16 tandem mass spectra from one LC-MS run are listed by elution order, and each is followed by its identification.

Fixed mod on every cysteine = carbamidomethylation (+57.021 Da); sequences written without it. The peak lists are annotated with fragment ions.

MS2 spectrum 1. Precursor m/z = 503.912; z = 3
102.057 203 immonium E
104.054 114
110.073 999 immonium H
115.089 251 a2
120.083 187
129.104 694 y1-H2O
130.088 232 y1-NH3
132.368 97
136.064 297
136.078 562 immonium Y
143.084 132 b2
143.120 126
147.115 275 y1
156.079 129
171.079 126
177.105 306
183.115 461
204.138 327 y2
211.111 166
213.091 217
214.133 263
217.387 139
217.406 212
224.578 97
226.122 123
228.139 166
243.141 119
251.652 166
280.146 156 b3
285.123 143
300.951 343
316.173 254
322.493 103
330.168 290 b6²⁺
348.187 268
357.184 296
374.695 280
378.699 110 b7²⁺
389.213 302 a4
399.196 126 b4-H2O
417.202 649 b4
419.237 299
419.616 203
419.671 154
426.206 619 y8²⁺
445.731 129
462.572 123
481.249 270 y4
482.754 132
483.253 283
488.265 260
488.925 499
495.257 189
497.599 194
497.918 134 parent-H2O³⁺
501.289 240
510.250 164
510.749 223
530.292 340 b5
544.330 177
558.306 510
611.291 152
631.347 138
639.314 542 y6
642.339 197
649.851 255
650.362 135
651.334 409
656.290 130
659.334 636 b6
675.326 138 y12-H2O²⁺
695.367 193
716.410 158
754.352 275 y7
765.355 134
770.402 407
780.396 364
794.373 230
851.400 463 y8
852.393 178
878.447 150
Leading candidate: AAHHIEPDGTYNGK (fairly high, 90%)
PTMs: none
Organism: Brochothrix thermosphacta

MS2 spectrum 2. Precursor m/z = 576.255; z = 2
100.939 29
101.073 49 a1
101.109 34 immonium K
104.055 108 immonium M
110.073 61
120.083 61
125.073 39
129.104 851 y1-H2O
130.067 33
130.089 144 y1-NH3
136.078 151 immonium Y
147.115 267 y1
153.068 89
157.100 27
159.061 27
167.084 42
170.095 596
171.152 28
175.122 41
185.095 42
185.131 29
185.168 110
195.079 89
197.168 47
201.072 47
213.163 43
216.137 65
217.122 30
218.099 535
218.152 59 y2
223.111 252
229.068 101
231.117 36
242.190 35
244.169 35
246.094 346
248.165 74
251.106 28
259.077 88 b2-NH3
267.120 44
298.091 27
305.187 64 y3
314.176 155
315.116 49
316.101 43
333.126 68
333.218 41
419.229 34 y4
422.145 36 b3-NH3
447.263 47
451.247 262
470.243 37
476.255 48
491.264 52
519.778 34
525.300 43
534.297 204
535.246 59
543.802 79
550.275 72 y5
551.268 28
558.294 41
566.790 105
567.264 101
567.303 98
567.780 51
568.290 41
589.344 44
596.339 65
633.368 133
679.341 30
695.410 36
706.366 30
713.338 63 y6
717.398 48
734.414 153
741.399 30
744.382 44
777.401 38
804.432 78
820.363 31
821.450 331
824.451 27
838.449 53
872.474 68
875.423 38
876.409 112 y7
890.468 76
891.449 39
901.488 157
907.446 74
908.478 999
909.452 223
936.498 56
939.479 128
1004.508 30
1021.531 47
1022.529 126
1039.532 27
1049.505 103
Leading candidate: QM[Oxidation]YYMNSAK (fairly high, 90%)
PTMs: oxidation on M2
Organism: Brochothrix thermosphacta
Probable second peptide in the scan: SYPSQLSGGQK (2+), giving 251.106 -> b2; 476.255 -> y5; 589.344 -> y6; 717.398 -> y7; 804.432 -> y8; 901.488 -> y9

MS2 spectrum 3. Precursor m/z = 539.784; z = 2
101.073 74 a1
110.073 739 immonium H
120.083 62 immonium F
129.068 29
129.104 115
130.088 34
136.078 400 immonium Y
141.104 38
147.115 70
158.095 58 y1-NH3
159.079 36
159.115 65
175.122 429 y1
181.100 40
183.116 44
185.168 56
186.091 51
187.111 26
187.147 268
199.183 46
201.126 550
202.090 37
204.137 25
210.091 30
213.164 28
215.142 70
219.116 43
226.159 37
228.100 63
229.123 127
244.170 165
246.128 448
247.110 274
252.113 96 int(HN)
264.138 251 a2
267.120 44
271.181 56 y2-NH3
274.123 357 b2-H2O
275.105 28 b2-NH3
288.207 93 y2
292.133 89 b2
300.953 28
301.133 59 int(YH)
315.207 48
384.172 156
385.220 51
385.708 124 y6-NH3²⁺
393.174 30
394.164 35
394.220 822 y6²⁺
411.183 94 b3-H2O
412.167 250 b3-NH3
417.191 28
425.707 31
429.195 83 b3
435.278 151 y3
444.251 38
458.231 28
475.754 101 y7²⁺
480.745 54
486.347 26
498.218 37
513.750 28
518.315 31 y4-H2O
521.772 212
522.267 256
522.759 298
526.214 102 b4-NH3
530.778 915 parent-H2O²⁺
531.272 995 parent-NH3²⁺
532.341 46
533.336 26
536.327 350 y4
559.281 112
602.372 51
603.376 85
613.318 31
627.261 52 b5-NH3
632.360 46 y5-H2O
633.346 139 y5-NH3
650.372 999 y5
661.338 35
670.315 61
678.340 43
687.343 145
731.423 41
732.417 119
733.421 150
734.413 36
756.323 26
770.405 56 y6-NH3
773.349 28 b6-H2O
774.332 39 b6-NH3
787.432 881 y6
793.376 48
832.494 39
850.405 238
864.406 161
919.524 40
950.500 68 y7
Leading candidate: QYHNTFLR (high, 99%)
PTMs: none
Organism: Brochothrix thermosphacta
Probable second peptide in the scan: DLYQDEAPK (2+), giving 147.115 -> y1; 229.123 -> b2; 244.170 -> y2; 315.207 -> y3; 444.251 -> y4; 559.281 -> y5; 687.343 -> y6; 850.405 -> y7

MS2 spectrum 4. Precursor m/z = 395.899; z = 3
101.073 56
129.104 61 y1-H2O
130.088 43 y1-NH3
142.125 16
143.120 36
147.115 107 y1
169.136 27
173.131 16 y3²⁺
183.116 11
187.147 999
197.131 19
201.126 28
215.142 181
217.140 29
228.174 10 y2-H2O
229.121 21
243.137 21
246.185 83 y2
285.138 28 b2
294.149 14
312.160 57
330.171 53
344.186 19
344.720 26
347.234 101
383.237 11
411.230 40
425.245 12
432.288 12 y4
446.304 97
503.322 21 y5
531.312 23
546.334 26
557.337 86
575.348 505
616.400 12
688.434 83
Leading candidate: FHPTVTASVVK (fairly high, 90%)
PTMs: none
Organism: Brochothrix thermosphacta
Probable second peptide in the scan: TLEVTVK (2+), giving 215.142 -> b2; 344.186 -> b3; 347.234 -> y3; 446.304 -> y4; 575.348 -> y5; 688.434 -> y6

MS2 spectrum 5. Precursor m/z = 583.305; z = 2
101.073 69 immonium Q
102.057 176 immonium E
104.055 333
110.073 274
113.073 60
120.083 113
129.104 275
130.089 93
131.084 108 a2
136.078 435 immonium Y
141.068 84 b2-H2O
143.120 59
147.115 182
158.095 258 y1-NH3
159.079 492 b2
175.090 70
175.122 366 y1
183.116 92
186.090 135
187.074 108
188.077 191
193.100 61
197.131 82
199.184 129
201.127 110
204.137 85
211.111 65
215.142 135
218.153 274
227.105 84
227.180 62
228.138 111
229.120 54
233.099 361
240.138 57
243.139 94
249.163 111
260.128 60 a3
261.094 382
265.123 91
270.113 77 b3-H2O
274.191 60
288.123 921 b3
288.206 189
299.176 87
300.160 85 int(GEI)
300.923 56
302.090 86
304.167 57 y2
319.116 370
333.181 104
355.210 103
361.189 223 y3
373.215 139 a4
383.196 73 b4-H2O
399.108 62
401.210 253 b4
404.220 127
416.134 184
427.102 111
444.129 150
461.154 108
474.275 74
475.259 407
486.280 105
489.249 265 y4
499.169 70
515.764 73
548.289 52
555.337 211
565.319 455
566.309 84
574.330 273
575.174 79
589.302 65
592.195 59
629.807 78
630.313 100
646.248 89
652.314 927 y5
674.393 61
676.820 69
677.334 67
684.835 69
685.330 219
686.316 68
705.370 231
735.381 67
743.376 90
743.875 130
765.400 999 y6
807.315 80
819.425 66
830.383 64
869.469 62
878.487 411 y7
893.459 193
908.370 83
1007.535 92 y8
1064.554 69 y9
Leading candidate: TGEILYQGER (high, 99%)
PTMs: none

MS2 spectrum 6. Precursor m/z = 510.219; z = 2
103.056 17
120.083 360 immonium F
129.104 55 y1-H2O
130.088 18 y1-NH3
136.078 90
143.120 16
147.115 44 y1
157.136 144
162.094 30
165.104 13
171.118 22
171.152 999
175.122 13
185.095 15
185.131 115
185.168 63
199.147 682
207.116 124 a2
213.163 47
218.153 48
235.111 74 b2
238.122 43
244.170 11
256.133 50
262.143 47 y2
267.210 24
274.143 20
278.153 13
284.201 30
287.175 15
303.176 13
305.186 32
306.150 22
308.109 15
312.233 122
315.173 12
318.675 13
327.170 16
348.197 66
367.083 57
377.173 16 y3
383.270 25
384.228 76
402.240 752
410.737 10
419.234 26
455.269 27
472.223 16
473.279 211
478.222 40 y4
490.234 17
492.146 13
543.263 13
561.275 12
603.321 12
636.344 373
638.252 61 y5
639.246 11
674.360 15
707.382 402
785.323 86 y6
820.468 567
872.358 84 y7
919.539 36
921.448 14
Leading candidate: FSFCTDDK (fairly high, 90%)
PTMs: only the fixed ones

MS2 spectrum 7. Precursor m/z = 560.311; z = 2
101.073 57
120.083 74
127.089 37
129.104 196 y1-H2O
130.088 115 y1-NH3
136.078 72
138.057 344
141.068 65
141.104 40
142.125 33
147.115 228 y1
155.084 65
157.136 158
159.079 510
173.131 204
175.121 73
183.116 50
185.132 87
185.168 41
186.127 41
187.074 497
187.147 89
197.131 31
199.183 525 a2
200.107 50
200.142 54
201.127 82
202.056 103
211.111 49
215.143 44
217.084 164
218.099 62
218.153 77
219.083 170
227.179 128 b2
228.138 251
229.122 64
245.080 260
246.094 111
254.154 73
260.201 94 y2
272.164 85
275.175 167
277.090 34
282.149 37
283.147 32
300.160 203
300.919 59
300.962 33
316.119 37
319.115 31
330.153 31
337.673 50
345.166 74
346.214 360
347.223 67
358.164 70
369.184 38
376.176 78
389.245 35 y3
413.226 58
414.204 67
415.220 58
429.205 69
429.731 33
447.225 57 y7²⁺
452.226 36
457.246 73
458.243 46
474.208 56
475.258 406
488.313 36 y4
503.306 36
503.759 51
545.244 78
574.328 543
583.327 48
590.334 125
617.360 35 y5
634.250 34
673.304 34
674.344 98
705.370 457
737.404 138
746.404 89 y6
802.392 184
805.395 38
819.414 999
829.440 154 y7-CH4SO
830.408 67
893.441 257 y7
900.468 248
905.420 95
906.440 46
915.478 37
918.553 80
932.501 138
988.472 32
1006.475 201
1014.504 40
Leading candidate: LIM[Oxidation]EEVELK (high, 99%)
PTMs: oxidation on M3
Probable second peptide in the scan: DAINMVEAGAK (2+), giving 187.074 -> b2; 218.153 -> y2; 275.175 -> y3; 300.160 -> b3; 346.214 -> y4; 414.204 -> b4; 475.258 -> y5; 545.244 -> b5; 574.328 -> y6; 705.370 -> y7; 819.414 -> y8; 932.501 -> y9

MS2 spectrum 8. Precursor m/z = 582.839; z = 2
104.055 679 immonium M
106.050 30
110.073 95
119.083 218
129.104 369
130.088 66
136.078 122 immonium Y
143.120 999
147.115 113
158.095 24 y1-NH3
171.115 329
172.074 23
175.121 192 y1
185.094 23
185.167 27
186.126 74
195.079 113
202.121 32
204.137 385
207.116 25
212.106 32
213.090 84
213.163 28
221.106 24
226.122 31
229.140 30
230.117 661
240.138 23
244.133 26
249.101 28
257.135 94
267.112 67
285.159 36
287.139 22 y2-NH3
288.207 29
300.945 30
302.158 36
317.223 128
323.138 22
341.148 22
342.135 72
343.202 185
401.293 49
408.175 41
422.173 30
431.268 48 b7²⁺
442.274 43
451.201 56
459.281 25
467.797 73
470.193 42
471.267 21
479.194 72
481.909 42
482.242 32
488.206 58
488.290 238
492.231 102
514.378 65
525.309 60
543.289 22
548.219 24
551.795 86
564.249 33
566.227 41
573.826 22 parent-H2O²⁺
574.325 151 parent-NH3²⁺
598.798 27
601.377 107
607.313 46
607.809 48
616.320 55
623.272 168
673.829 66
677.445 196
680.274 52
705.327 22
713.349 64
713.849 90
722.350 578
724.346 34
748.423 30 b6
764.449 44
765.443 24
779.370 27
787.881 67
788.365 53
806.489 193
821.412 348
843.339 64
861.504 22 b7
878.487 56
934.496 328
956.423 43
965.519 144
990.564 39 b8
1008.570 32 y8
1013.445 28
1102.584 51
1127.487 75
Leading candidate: RLLAMYLER (fairly high, 90%)
PTMs: none
Organism: Brochothrix thermosphacta
Probable second peptide in the scan: GIMPDEHSNYLGNIGK (3+), giving 147.115 -> y1; 171.115 -> b2; 204.137 -> y2; 302.158 -> b3; 317.223 -> y3; 488.290 -> y5; 601.377 -> y6; 878.487 -> y8; 965.519 -> y9; 1102.584 -> y10

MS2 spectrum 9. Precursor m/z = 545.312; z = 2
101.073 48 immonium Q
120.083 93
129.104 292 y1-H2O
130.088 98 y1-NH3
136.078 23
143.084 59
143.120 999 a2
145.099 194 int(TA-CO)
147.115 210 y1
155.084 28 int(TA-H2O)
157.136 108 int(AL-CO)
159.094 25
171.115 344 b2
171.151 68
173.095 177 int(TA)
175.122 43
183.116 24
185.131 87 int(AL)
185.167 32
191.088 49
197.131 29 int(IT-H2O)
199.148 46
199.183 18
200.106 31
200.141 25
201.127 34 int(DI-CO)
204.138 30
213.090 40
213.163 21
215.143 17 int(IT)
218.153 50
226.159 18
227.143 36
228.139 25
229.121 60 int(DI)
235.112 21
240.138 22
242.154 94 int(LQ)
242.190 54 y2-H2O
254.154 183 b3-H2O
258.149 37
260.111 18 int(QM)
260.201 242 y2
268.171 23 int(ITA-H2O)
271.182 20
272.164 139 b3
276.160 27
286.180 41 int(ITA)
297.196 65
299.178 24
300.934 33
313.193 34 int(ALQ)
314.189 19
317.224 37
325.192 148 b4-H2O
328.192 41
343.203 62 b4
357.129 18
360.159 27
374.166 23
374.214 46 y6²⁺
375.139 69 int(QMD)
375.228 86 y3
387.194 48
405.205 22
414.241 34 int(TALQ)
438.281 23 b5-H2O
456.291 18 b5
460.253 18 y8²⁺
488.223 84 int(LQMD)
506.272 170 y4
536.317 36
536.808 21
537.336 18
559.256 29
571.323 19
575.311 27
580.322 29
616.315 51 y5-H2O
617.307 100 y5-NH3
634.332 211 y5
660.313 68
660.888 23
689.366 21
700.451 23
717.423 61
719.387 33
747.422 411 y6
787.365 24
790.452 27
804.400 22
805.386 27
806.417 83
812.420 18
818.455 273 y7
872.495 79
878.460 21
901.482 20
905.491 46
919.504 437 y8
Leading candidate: GITALQMDIK (high, 99%)
PTMs: none

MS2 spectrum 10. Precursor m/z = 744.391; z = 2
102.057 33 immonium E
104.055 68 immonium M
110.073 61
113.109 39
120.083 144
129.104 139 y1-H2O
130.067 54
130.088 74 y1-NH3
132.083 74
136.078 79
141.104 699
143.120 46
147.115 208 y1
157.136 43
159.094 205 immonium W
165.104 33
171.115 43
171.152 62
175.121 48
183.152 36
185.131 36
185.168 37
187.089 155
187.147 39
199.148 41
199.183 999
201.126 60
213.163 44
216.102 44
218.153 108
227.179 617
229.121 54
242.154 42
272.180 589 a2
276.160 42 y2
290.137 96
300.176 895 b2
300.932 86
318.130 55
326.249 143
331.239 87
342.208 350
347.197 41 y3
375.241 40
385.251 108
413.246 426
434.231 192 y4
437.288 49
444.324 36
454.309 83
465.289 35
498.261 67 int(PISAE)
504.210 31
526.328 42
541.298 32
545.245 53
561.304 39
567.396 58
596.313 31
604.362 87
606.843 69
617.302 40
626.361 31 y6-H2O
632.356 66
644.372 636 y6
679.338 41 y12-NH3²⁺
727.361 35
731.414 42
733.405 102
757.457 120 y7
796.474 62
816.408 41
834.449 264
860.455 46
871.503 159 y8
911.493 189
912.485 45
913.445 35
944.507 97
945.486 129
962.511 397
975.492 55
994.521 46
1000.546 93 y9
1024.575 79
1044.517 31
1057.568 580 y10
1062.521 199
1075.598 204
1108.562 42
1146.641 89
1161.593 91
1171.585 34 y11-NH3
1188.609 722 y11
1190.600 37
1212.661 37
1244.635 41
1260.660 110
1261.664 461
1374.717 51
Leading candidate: IWMGENLPISAEK (high, 99%)
PTMs: none
Organism: Brochothrix thermosphacta
Probable second peptide in the scan: IIDAIQTECLLAK (2+), giving 218.153 -> y2; 227.179 -> b2; 331.239 -> y3; 342.208 -> b3; 413.246 -> b4; 444.324 -> y4; 526.328 -> b5; 604.362 -> y5; 733.405 -> y6; 834.449 -> y7; 962.511 -> y8; 1044.517 -> b9; 1075.598 -> y9; 1146.641 -> y10; 1261.664 -> y11

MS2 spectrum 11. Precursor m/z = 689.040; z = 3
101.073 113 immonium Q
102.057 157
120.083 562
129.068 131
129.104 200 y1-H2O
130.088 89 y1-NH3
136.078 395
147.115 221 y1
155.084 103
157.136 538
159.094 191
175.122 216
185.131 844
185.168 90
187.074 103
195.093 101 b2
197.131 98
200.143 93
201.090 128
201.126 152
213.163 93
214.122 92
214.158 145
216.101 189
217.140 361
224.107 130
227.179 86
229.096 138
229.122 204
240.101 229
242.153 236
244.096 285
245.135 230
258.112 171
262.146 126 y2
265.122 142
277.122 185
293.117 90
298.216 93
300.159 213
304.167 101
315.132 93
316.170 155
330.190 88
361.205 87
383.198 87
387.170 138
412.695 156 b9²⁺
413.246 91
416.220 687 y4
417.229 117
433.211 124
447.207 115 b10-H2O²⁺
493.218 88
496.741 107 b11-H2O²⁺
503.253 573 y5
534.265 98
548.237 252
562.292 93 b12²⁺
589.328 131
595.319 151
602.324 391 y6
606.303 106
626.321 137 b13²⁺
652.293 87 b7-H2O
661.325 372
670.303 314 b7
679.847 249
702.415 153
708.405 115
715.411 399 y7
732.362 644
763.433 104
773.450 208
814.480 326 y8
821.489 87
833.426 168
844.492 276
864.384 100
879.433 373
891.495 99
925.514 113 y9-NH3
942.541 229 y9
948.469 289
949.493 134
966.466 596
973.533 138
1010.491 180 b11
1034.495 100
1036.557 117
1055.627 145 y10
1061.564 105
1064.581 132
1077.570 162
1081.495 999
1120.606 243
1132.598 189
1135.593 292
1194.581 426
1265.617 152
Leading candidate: GHVGATM[Oxidation]PGSVLQVLVSPGDK (high, 99%)
PTMs: oxidation on M7
Probable second peptide in the scan: EQFEAALAEIEK (2+), giving 258.112 -> b2; 589.328 -> y5; 702.415 -> y6; 773.450 -> y7; 844.492 -> y8; 973.533 -> y9; 1120.606 -> y10

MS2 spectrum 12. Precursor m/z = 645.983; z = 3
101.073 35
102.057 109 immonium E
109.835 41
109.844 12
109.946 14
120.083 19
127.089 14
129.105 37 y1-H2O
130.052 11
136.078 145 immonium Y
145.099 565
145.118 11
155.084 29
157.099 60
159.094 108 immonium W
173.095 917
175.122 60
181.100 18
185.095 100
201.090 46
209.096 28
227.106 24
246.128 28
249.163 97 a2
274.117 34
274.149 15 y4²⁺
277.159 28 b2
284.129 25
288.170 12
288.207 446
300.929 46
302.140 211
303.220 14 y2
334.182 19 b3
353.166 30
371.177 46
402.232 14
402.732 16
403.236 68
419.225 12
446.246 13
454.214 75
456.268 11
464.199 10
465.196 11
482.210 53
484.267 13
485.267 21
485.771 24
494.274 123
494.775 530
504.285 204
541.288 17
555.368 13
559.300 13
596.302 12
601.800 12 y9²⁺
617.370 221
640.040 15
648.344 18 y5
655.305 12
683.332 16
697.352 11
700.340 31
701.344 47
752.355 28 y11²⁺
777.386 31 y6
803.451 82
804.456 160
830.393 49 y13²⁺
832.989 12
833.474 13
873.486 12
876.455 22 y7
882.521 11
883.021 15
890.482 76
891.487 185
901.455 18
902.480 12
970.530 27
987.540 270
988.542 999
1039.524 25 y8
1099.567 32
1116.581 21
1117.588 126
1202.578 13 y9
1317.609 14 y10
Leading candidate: YLGVWDYYVETEDRK (fairly high, 90%)
PTMs: none
Organism: Brochothrix thermosphacta
Probable second peptide in the scan: TAEPSWLTDLR (2+), giving 173.095 -> b2; 175.122 -> y1; 288.207 -> y2; 302.140 -> b3; 403.236 -> y3; 504.285 -> y4; 617.370 -> y5; 803.451 -> y6; 890.482 -> y7; 987.540 -> y8; 1116.581 -> y9

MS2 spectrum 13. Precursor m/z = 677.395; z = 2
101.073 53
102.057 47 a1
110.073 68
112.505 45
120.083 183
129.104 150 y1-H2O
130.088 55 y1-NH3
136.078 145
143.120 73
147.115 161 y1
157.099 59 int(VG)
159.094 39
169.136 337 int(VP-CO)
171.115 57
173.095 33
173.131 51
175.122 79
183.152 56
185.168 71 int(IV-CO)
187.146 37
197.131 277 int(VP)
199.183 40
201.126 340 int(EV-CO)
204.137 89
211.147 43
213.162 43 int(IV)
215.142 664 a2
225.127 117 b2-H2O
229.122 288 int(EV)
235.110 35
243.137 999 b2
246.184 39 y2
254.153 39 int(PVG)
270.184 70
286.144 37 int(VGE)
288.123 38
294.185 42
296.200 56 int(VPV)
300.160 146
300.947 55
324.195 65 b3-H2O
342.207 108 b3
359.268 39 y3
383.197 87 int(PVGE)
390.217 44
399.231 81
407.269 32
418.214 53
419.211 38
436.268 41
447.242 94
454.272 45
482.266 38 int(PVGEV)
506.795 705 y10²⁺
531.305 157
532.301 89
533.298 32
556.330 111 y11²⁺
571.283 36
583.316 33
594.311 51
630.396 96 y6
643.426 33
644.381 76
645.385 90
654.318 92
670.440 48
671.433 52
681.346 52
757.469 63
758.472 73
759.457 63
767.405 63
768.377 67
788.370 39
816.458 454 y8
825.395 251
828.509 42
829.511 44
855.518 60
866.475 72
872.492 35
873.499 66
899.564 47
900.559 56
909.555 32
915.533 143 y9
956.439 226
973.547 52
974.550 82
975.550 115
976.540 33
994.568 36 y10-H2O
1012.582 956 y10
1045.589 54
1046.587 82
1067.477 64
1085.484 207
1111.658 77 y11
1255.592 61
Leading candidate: EIVPVGEVGDLVK (high, 99%)
PTMs: none
Organism: Brochothrix thermosphacta

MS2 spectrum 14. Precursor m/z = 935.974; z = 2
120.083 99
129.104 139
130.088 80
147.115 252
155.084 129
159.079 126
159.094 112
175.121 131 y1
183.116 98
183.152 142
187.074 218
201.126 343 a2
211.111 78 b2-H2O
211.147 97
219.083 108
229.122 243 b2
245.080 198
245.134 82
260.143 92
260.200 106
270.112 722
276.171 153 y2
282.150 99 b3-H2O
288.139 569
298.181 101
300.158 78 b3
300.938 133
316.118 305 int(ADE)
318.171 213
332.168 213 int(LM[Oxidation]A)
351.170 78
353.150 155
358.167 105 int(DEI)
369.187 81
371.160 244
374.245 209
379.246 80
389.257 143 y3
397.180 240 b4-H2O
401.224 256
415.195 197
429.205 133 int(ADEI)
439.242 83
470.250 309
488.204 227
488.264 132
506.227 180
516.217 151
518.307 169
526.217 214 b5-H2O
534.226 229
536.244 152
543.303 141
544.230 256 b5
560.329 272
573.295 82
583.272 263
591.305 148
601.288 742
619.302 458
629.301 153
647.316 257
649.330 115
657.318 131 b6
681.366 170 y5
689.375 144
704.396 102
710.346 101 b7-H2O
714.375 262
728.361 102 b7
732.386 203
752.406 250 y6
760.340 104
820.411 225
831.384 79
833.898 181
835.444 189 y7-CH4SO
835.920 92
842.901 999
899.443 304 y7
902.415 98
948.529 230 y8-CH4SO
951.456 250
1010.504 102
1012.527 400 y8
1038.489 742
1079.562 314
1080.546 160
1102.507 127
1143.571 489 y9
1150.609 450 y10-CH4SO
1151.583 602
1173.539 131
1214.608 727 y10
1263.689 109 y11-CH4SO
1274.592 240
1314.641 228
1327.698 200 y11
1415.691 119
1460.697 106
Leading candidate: EVADEIAMLM[Oxidation]AYEITR (fairly high, 90%)
PTMs: oxidation on M10
Organism: Brochothrix thermosphacta
Probable second peptide in the scan: GEPGDTYLSMMEWNIK (2+), giving 147.115 -> y1; 187.074 -> b2; 260.200 -> y2; 374.245 -> y3; 560.329 -> y4; 689.375 -> y5; 820.411 -> y6; 951.456 -> y7; 1038.489 -> y8; 1151.583 -> y9; 1314.641 -> y10; 1415.691 -> y11

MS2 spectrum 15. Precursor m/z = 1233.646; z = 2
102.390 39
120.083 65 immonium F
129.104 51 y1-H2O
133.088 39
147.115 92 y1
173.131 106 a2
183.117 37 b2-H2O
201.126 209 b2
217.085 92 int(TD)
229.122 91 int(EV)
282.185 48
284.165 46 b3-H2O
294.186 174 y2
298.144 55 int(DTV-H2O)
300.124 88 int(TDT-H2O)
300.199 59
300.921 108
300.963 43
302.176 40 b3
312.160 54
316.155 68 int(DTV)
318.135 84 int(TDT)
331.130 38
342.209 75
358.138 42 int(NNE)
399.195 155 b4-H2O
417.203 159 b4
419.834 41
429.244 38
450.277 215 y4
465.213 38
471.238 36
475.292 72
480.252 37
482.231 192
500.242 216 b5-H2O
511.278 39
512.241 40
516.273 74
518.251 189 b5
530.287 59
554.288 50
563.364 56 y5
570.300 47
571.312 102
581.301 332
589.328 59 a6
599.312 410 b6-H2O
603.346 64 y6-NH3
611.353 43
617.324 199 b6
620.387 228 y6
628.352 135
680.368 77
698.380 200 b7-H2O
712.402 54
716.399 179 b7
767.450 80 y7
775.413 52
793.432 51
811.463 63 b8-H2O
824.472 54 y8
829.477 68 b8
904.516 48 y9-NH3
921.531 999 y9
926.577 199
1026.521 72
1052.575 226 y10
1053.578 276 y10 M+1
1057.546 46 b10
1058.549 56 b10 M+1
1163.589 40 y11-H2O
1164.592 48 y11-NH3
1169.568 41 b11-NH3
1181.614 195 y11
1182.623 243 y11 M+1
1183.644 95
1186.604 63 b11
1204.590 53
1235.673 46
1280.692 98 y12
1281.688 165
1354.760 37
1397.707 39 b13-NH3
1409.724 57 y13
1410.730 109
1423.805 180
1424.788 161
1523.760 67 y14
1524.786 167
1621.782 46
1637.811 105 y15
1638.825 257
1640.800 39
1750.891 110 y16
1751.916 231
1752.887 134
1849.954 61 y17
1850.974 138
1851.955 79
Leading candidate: SLTDTVVLNNEVEMPGFGLGVFK (high, 99%)
PTMs: none
Organism: Brochothrix thermosphacta

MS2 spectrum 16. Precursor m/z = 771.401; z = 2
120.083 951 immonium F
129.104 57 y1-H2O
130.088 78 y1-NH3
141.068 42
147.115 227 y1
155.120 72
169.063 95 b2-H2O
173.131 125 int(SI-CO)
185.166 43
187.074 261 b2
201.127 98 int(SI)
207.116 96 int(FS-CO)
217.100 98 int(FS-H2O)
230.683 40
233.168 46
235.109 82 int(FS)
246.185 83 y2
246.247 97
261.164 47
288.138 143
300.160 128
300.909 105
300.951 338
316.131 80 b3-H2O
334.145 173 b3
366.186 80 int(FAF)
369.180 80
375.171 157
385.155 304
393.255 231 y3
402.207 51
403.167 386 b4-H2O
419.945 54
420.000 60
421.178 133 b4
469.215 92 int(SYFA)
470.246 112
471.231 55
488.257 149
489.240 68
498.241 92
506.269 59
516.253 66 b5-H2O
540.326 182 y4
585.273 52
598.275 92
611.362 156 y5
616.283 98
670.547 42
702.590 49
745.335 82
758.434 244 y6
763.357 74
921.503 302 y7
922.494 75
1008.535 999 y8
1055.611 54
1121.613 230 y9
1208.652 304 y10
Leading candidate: EGFSISYFAFFVK (high, 99%)
PTMs: none

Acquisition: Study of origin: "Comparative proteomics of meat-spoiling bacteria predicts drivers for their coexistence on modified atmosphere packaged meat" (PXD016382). Protease for the digest: trypsin. Instrument used: Q Exactive HF-X. Fragmentation used: HCD.